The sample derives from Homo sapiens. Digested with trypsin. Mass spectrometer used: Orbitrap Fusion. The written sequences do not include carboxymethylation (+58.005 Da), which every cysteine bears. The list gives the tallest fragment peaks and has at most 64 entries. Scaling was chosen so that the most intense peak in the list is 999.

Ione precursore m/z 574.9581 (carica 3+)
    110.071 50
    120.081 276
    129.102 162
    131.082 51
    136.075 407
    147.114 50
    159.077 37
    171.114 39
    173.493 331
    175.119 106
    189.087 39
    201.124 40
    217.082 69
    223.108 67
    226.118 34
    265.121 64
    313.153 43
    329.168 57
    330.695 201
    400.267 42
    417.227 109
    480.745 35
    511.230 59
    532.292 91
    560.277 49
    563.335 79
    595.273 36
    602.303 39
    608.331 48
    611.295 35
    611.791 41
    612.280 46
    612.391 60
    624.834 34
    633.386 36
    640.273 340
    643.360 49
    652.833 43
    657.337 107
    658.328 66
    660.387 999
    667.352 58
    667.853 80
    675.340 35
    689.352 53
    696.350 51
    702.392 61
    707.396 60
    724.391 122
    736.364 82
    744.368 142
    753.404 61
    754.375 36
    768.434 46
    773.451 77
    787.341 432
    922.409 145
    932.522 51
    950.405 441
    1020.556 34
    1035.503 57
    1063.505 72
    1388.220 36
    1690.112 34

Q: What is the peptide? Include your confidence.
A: (-17.03)-QRDQEFYIPYRPK
Estimated confidence: 99%
Next best: -

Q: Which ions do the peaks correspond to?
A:
120.081	imm(F)
129.102	y1-H2O
136.075	imm(Y)
147.114	y1
330.695	y5 2+
400.267	y3
417.227	int. PYR
511.230	b4
563.335	y4
612.280	a5
640.273	b5
643.360	y5-NH3
660.387	y5
787.341	b6
922.409	a7
950.405	b7

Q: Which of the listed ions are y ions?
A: y1, y3, y4 and y5.

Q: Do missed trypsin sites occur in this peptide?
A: Yes, 1: after R2.

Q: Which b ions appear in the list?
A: b4, b5, b6 and b7.